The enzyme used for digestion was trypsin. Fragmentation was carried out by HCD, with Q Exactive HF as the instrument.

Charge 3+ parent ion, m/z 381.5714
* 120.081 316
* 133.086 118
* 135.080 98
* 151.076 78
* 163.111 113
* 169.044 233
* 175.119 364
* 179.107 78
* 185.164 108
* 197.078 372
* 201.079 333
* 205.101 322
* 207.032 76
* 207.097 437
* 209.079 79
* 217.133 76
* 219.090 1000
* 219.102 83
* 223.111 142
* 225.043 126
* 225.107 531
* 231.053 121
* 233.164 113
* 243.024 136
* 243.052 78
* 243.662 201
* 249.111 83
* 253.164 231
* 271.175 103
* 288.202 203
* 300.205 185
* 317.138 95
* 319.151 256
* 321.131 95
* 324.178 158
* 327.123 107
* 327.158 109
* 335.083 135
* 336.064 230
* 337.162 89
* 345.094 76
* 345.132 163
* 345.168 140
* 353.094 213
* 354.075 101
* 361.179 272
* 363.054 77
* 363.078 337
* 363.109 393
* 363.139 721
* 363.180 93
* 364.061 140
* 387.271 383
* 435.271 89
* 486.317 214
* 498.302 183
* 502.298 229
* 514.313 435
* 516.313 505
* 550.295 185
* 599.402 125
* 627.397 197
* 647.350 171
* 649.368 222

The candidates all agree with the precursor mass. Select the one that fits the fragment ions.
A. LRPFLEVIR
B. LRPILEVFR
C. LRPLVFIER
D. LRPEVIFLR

The peptide is LRPFLEVIR (A). Match counts for b and y ions: 6 for A, 2 for B, 1 for C and 3 for D.

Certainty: 0.99
Fragment matches: y(4) 516.313 | b(4) 514.313 | y(3) 387.271 | y(1) 175.119 | imm. F 120.081 | b(2)-17 253.164 | a(4) 486.317 | y(2) 288.202 | b(5) 627.397 | y(4)-18 498.302 | a(5) 599.402 | y(2)-17 271.175